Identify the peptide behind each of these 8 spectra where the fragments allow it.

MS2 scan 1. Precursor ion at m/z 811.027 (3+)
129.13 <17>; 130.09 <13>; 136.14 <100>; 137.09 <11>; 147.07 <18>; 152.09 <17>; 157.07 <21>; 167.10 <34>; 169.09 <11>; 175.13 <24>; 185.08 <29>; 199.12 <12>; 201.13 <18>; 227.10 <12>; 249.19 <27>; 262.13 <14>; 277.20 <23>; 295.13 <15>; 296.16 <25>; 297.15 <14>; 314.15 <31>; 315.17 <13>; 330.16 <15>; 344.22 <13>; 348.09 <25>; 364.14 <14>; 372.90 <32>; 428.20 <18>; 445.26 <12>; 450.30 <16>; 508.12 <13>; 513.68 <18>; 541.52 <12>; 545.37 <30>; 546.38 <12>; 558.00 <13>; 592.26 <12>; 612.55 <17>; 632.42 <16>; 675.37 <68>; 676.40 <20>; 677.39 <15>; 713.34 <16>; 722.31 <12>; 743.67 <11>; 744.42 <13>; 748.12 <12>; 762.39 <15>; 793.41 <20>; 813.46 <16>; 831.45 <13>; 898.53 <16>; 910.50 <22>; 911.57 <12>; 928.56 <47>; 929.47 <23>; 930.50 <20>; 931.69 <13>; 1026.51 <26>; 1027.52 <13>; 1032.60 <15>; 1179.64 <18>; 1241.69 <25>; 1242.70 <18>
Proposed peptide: YLAEDSNISVPSEPSS[+79.9663]PQSSTR, moderate, 65%; else YLAEDSNISVPSEPS[+79.9663]SPQSSTR, very low, 35%
Peak annotations for the leading candidate: 175.13 y1; 450.30 y4; 675.37 y6; 929.47 y8; 1026.51 y9; 277.20 b2; 592.26 b5; 793.41 b7; 744.42 y7-98; 372.90 y7-98^2; 831.45 y8-98; 928.56 y9-98; 249.19 a2; 136.14 imm. Y; 676.40 y6 M+1; 1027.52 y9 M+1

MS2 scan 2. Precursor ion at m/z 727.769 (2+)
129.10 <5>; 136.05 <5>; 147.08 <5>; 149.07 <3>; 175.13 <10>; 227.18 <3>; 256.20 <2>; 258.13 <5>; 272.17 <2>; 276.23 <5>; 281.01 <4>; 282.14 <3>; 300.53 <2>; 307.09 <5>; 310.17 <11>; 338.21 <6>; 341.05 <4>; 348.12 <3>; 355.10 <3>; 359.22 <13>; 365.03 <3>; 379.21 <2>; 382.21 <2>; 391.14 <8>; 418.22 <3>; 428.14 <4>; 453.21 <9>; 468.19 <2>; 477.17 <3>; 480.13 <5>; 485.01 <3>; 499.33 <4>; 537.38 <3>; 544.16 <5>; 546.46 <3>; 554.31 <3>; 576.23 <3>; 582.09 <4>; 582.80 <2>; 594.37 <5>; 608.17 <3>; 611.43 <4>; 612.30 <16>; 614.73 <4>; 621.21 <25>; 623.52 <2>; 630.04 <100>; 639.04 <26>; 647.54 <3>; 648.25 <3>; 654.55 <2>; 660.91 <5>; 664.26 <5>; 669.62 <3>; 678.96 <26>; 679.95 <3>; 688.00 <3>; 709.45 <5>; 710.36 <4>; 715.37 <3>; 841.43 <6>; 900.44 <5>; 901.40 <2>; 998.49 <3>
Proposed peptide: SSSRGS[+79.9663]SEAS[+79.9663]PSR, low, 45%; else S[+79.9663]SSRGSSEAS[+79.9663]PSR, very low, 20%; else SS[+79.9663]SRGSSEAS[+79.9663]PSR, very low, 15%; else SSS[+79.9663]RGSSEAS[+79.9663]PSR, very low, 10%
Peak annotations for the leading candidate: 359.22 y3; 418.22 b4; 428.14 y4-98; 499.33 y5-98; 715.37 y7-98; 544.16 b6-98; 998.49 b10-98; 147.08 a2; 175.13 y1 or b2; 678.96 p-98^2

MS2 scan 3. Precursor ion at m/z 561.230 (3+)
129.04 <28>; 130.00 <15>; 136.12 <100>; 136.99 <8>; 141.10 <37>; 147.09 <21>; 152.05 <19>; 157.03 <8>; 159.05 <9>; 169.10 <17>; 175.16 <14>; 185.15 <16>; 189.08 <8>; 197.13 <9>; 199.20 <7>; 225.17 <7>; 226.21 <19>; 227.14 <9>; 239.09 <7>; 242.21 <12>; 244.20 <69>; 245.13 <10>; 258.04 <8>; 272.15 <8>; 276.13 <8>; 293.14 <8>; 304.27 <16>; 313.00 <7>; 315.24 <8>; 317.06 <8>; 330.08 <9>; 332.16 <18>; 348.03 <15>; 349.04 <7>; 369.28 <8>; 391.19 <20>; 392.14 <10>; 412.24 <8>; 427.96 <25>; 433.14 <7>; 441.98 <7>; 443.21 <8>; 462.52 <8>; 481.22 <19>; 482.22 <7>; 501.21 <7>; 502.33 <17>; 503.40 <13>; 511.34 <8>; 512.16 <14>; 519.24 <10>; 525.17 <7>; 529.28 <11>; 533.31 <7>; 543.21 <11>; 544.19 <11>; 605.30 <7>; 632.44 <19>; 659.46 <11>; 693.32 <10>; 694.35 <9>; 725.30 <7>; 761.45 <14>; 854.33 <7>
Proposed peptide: S[+79.9663]VDKS[+79.9663]DEELQFPK, very high, 99%
Peak annotations: 147.09 y1; 244.20 y2; 391.19 y3; 519.24 y4; 632.44 y5; 761.45 y6; 226.21 y2-18; 501.21 y4-18; 502.33 y4-17; 659.46 y11-98^2; 169.10 b2-98; 533.31 b9-98^2; 239.09 a2

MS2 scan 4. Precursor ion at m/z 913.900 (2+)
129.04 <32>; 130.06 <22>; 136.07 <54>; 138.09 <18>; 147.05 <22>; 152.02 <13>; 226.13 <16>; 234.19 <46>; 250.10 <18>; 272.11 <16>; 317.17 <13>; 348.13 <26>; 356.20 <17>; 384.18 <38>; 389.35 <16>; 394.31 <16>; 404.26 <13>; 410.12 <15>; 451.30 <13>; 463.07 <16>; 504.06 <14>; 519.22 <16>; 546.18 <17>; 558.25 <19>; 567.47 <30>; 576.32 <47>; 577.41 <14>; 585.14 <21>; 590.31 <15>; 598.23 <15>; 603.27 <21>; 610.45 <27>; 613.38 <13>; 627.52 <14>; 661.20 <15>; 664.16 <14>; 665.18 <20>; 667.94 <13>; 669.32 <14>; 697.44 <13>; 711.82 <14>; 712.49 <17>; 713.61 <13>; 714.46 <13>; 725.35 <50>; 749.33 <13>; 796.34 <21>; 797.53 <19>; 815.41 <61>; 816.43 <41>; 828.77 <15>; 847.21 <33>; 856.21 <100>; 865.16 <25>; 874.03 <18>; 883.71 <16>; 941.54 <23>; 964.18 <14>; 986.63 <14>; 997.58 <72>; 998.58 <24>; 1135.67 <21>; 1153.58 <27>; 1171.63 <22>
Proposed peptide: VQRPEDASGGSS[+79.9663]PSGTSK, high, 90%; else VQRPEDASGGS[+79.9663]SPSGTSK, very low, 5%
Peak annotations for the leading candidate: 147.05 y1; 234.19 y2; 576.32 y6; 384.18 b3; 610.45 b5; 725.35 b6; 796.34 b7; 997.58 b10; 129.04 y1-18; 317.17 y3-18; 558.25 y6-18; 815.41 y17-98^2; 1153.58 b12-98; 669.32 b14-98^2; 356.20 a3; 697.44 a6; 577.41 y6 M+1; 998.58 b10 M+1

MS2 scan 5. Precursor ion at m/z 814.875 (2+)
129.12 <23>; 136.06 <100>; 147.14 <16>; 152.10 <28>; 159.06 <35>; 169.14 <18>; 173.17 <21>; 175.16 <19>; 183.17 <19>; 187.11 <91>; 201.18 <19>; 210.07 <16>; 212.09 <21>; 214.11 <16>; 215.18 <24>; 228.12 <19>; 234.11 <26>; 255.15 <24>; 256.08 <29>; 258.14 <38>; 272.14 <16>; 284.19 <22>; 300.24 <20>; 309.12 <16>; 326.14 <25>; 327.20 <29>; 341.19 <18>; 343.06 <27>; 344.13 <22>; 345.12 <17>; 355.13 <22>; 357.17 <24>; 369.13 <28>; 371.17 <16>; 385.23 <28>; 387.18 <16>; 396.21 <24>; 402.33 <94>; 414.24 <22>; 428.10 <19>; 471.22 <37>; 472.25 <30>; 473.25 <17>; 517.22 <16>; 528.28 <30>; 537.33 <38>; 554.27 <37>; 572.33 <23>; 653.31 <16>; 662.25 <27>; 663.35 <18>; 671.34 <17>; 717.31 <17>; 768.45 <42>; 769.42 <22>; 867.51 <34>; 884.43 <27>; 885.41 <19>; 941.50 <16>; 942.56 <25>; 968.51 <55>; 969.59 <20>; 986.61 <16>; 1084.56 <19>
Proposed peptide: ADASSLTVDVTS[+79.9663]PASK, high, 95%
Peak annotations: 147.14 y1; 234.11 y2; 402.33 y4; 769.42 y7; 884.43 y8; 1084.56 y10; 187.11 b2; 258.14 b3; 129.12 y1-18; 385.23 y4-17; 471.22 y5-98; 572.33 y6-98; 653.31 y6-17; 671.34 y7-98; 986.61 y10-98; 169.14 b2-18; 327.20 b4-18; 414.24 b5-18; 941.50 b10-18; 159.06 a2; 517.22 a6

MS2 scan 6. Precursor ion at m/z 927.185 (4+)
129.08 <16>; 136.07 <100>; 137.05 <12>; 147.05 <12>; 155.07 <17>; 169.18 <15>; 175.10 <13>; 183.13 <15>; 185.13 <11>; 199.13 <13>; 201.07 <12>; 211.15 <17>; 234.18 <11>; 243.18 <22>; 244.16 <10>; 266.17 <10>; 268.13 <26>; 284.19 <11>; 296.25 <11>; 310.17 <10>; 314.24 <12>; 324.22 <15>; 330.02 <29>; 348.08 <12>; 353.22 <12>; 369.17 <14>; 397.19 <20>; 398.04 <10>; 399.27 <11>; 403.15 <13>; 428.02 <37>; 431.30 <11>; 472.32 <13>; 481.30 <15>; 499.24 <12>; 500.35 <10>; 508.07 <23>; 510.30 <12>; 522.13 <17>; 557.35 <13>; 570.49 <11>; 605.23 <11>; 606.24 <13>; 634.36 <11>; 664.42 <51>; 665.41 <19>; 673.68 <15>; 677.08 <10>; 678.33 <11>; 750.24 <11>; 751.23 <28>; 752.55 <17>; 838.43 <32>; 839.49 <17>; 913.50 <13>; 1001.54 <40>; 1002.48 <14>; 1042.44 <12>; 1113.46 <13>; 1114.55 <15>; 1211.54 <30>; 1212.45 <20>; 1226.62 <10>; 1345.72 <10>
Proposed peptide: KLDDQS[+79.9663]EDEALELEGPLIMPGSGSIYSSPGLYSK, very high, 99%
Peak annotations: 147.05 y1; 234.18 y2; 397.19 y3; 199.13 y3^2; 510.30 y4; 284.19 y5^2; 664.42 y6; 838.43 y8; 1001.54 y9; 1114.55 y10; 1345.72 y13; 472.32 b4; 1211.54 b10; 606.24 b10^2; 129.08 y1-18; 750.24 b6-17; 1042.44 b9-98; 1113.46 b10-98; 557.35 b10-98^2; 1226.62 b11-98; 678.33 b12-98^2; 136.07 imm. Y; 665.41 y6 M+1; 839.49 y8 M+1; 1002.48 y9 M+1; 1212.45 b10 M+1

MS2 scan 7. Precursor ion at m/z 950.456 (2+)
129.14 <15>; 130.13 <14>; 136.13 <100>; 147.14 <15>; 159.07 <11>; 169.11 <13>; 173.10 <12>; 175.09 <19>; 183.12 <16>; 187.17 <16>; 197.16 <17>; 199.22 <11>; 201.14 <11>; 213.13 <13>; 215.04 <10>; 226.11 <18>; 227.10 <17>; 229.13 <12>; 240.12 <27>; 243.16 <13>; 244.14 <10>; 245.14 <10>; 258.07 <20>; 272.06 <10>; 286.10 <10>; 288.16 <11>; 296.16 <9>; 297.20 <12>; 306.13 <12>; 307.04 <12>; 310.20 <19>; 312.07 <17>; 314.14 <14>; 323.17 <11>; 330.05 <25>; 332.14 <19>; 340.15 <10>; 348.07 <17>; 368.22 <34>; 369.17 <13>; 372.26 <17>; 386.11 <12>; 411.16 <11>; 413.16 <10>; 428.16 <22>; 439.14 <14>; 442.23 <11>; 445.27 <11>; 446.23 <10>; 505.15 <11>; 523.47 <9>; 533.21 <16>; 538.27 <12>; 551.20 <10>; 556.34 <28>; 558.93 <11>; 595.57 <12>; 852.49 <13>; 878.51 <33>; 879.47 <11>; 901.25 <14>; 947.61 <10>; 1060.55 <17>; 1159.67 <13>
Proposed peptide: EQQAWVIS[+79.9663]PPQPSPQK, very high, 98%
Peak annotations: 147.14 y1; 372.26 y3; 556.34 y5; 878.51 y8; 523.47 y9^2; 258.07 b2; 386.11 b3; 129.14 y1-18; 442.23 y4-17; 947.61 y9-98; 1060.55 y10-98; 1159.67 y11-98; 240.12 b2-18; 368.22 b3-18; 439.14 b4-18; 159.07 imm. W; 879.47 y8 M+1

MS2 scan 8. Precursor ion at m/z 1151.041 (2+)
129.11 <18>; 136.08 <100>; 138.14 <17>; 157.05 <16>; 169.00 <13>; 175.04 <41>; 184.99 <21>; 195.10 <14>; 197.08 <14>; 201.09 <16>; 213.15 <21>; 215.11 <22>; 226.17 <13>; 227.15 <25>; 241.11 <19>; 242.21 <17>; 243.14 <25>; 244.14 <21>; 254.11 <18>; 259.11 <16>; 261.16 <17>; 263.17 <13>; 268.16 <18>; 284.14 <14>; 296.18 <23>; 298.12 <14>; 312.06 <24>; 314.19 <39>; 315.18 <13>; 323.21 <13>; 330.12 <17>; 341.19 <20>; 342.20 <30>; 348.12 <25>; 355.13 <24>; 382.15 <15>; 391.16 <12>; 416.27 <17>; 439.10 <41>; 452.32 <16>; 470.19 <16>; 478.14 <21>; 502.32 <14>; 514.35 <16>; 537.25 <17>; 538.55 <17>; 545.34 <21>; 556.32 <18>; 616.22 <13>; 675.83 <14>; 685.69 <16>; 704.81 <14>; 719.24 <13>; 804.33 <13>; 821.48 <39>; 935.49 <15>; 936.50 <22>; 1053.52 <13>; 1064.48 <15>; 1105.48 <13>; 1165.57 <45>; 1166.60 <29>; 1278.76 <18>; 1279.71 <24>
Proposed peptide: unknown

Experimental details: Organism: Mus musculus. The spectra were recorded on Orbitrap Fusion Lumos. Expect fragment mass errors of up to 0.5 m/z.